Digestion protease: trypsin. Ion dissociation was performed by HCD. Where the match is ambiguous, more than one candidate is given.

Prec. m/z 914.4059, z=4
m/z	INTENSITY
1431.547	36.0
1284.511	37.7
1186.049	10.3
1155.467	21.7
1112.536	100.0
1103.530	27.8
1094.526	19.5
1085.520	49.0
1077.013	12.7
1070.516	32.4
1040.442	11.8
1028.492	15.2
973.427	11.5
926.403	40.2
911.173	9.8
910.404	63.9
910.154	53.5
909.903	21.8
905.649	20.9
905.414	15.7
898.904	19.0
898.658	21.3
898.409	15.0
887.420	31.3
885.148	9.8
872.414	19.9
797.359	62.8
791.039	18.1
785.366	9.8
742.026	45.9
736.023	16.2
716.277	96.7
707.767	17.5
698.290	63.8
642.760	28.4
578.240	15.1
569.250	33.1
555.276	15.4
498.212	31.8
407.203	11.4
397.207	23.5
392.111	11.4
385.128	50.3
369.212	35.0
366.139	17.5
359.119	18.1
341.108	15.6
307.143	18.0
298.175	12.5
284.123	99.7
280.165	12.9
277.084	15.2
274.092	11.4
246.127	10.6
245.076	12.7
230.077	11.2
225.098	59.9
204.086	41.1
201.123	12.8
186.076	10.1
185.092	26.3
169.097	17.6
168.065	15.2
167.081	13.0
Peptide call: SHC[Carbamidomethyl]IAEVENDEM[Oxidation]PADLPSLAADFVESK[Hex]DVC[Carbamidomethyl]K - very low, 35%
Measured neutral mass: 3653.594 Da
Peak annotations: 167.081 -> int(PS-H2O); 169.097 -> int(PA); 185.092 -> int(PS); 201.123 -> int(SL); 225.098 -> b2; 230.077 -> int(ND); 245.076 -> int(DE); 277.084 -> int(EM[Oxidation]); 280.165 -> int(LPS-H2O); 284.123 -> int(PAD); 298.175 -> int(LPS); 307.143 -> y2; 341.108 -> int(END-H2O); 359.119 -> int(END); 369.212 -> int(PSLA); 385.128 -> b3; 392.111 -> int(DEM[Oxidation]); 397.207 -> int(PADL); 498.212 -> b4; 555.276 -> int(PSLAAD); 569.250 -> b5; 578.240 -> b10++; 642.760 -> b11++; 698.290 -> b6; 707.767 -> b12-NH3++; 716.277 -> b12++; 742.026 -> y19+++; 791.039 -> y20+++; 797.359 -> b7; 898.409 -> y6; 909.903 -> prec-H2O++++; 910.154 -> prec-NH3++++; 910.404 -> y23+++; 926.403 -> b8; 1028.492 -> y17++; 1040.442 -> b9; 1103.530 -> y19-H2O++; 1112.536 -> y19++; 1155.467 -> b10; 1186.049 -> y20++; 1284.511 -> b11; 1431.547 -> b12